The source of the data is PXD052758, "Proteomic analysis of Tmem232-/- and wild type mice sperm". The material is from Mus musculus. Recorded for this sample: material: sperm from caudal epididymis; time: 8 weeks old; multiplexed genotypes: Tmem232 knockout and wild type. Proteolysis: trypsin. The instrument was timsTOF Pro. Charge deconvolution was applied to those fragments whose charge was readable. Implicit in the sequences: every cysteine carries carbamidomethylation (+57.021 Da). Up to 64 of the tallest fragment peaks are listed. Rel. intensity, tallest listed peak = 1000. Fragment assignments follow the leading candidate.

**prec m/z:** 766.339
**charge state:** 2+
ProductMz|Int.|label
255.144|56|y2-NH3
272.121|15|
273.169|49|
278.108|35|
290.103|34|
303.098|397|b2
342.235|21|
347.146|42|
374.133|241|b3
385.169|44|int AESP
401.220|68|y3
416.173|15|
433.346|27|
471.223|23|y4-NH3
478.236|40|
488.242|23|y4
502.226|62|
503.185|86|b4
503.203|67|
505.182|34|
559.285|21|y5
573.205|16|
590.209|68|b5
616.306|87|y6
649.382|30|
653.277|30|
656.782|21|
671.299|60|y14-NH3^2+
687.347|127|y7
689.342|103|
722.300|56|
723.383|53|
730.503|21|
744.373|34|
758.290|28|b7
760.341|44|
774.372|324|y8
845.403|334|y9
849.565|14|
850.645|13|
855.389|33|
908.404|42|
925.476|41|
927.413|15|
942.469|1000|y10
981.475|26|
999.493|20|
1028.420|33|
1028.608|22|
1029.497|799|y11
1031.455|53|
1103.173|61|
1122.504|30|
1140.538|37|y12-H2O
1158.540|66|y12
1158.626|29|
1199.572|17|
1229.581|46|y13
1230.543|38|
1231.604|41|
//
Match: [+42.0106]-MEAESPASAGASEPR (0.99)
Modifications: acetylation on the N-terminus
Elemental formula: C61H98N18O26S
Share of listed intensity explained: 74%
Order taken from the database: M1-E2, E13-R15